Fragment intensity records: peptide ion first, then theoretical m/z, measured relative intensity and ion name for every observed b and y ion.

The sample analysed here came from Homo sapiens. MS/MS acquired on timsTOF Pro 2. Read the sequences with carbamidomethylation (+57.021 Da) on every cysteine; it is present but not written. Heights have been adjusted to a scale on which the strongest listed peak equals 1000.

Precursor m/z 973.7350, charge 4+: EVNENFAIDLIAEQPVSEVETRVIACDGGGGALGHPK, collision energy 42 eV
```
1153.582 : 1000 y23 2+
381.224 : 592 y3
1032.463 : 589 b9
733.315 : 579 b6
563.259 : 492 y12 2+
598.777 : 482 y13 2+
1055.521 : 408 y21 2+
229.118 : 378 b2
793.432 : 368 y9
917.436 : 368 b8
679.389 : 361 y7
1217.611 : 351 y24 2+
965.480 : 344 y11
1242.616 : 344 b22 2+
850.453 : 334 y10
1317.651 : 334 y26 2+
1196.548 : 324 y13
472.204 : 314 b4
343.161 : 311 b3
1374.193 : 308 y27 2+
586.247 : 281 b5
1145.547 : 274 b10
1258.631 : 274 b11
551.330 : 264 y5
947.484 : 254 y19 2+
833.428 : 237 y17 2+
1125.511 : 217 y12
1309.632 : 217 y14
1105.055 : 204 y22 2+
1012.005 : 194 y20 2+
1329.668 : 191 b12
1586.770 : 191 b14
897.949 : 184 y18 2+
804.352 : 164 b7
1282.132 : 74 y25 2+
1408.700 : 33 y15
1384.211 : 30 b25 2+
1458.711 : 30 b13
```

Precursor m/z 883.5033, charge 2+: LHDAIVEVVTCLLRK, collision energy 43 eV
```
550.298 : 1000 b5
366.177 : 855 b3
303.214 : 715 y2
649.367 : 704 b6
251.150 : 586 b2
889.529 : 570 y7
689.413 : 531 y5
778.409 : 492 b7
988.597 : 464 y8
976.546 : 408 b9
437.214 : 397 b4
790.460 : 391 y6
877.478 : 374 b8
1117.640 : 374 y9
1216.708 : 346 y10
1400.829 : 279 y12
1077.594 : 274 b10
1515.856 : 235 y13
1329.792 : 184 y11
```

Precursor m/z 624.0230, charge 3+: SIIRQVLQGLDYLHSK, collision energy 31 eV
```
469.793 : 1000 b8 2+
438.235 : 958 y7 2+
762.378 : 774 y6
835.473 : 748 y14 2+
587.317 : 679 y10 2+
371.204 : 674 y3
405.763 : 637 b7 2+
349.221 : 600 b6 2+
498.303 : 595 b9 2+
693.891 : 589 b12 2+
750.433 : 500 b13 2+
892.015 : 495 y15 2+
470.309 : 474 b4
466.745 : 469 y8 2+
598.367 : 453 b5
1173.626 : 437 y10
697.436 : 416 b6
995.600 : 395 b9
810.520 : 384 b7
647.351 : 379 y5
932.484 : 379 y8
1060.542 : 332 y9
875.462 : 316 y7
484.288 : 268 y4
938.578 : 211 b8
612.359 : 47 b11 2+
```

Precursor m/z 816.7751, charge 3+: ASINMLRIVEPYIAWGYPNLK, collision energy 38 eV
```
877.457 : 1000 y7
948.494 : 992 y8
471.293 : 764 y4
661.351 : 525 y11 2+
691.377 : 512 y6
612.842 : 422 b11 2+
393.718 : 415 b7 2+
439.232 : 382 y7 2+
750.916 : 354 b13 2+
786.429 : 316 b7
1127.624 : 306 b10
694.374 : 269 b12 2+
450.260 : 251 b8 2+
725.872 : 228 y12 2+
499.794 : 224 b9 2+
634.356 : 223 y5
564.316 : 221 b10 2+
531.293 : 209 y9 2+
1061.578 : 198 y9
966.541 : 186 y16 2+
386.203 : 159 b4
786.434 : 159 b14 2+
1145.625 : 156 y19 2+
1032.061 : 148 y17 2+
989.516 : 146 b17 2+
1387.740 : 145 b12
998.582 : 140 b9
517.244 : 136 b5
260.197 : 135 y2
474.751 : 128 y8 2+
1189.141 : 126 y20 2+
909.999 : 118 y15 2+
374.240 : 108 y3
907.985 : 105 b16 2+
1089.082 : 101 y18 2+
612.824 : 96 y10 2+
1321.694 : 90 y11
1095.064 : 86 b19 2+
630.328 : 83 b6
1571.861 : 78 b14
899.513 : 76 b8
1224.641 : 73 y10
1450.737 : 73 y12
1224.677 : 58 b11
879.474 : 56 b15 2+
1500.824 : 43 b13
```

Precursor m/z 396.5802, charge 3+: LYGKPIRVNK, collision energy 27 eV
```
726.462 : 1000 y6
516.325 : 215 y4
629.409 : 179 y5
537.825 : 145 y9 2+
911.578 : 111 y8
427.782 : 97 y7 2+
363.735 : 90 y6 2+
456.293 : 83 y8 2+
261.156 : 48 y2
360.224 : 34 y3
559.324 : 28 b5
854.557 : 23 y7
```

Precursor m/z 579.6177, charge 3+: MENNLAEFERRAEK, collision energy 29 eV
```
803.403 : 1000 y13 2+
738.881 : 465 y12 2+
489.176 : 327 b4
568.296 : 318 y9 2+
681.860 : 262 y11 2+
659.395 : 227 y5
330.201 : 223 y5 2+
261.090 : 190 b2
673.297 : 165 b6
624.838 : 154 y10 2+
602.260 : 147 b5
347.193 : 130 y3
532.778 : 119 y8 2+
375.133 : 52 b3
```

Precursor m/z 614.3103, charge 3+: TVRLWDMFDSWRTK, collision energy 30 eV
```
470.238 : 1000 y7 2+
792.400 : 921 y6
357.224 : 842 b3
771.415 : 836 b6
902.455 : 796 b7
590.341 : 706 y4
939.468 : 706 y7
1251.583 : 627 b10
339.190 : 599 y5 2+
677.373 : 582 y5
535.758 : 571 y8 2+
797.385 : 571 b12 2+
686.311 : 548 y10 2+
626.295 : 469 b10 2+
847.909 : 469 b13 2+
386.211 : 458 b6 2+
656.388 : 452 b5
1164.551 : 452 b9
404.262 : 396 y3
1185.536 : 316 y9
451.731 : 282 b7 2+
470.309 : 232 b4
1049.524 : 130 b8
820.904 : 51 y12 2+
```

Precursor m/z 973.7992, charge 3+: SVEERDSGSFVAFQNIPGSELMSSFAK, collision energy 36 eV
```
1153.556 : 1000 y11
883.921 : 983 b16 2+
577.282 : 778 y11 2+
828.409 : 601 y15 2+
632.794 : 525 b12 2+
770.357 : 512 b14 2+
1508.741 : 461 y14
827.379 : 454 b15 2+
670.323 : 433 y6
597.275 : 427 b11 2+
1264.580 : 423 b12
706.328 : 403 b13 2+
754.874 : 396 y14 2+
1191.057 : 382 b22 2+
986.995 : 379 y18 2+
365.218 : 365 y3
1094.475 : 355 b10
1380.683 : 355 y13
1266.640 : 334 y12
932.447 : 324 b17 2+
913.461 : 317 y17 2+
863.927 : 307 y16 2+
1056.503 : 304 y10
1278.090 : 300 b24 2+
1387.142 : 300 b26 2+
539.282 : 297 y5
1351.624 : 297 b25 2+
1193.543 : 276 b11
1125.537 : 266 b21 2+
452.250 : 215 y4
947.406 : 215 b9
633.824 : 191 y12 2+
999.482 : 184 y9
912.450 : 160 y8
1411.649 : 147 b13
```